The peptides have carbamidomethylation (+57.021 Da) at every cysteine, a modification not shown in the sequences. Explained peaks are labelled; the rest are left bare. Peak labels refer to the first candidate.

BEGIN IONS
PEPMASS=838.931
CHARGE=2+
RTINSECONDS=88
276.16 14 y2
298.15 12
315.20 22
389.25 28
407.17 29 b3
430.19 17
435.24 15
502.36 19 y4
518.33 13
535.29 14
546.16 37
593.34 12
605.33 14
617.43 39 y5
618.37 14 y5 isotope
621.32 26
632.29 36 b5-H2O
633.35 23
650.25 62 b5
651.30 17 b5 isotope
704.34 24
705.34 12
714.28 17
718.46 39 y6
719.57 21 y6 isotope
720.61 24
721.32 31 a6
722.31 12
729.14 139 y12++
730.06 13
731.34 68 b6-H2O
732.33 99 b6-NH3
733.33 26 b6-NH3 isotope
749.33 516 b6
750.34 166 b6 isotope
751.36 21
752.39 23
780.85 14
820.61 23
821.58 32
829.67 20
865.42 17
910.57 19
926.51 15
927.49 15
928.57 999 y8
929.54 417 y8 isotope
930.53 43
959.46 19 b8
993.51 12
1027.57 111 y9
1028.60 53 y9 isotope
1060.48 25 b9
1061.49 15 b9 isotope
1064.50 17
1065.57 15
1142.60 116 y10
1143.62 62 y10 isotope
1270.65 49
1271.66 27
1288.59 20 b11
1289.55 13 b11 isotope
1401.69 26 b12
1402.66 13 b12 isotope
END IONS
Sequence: GYWQDVPLTDILTR (0.99)
Modifications: none; Monoisotopic mass: 1675.8570 Da; Explained intensity: 82%; Bonds covered: 10 of 13; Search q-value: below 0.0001; Order not fixed by the main ion series: G1-Y2, P7-L8, T13-R14

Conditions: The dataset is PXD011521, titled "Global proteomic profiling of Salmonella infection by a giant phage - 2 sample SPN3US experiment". Digestion: trypsin. What were the spectra measured on? LTQ Orbitrap Velos. MS2 resolution: low (0.5 m/z tolerance).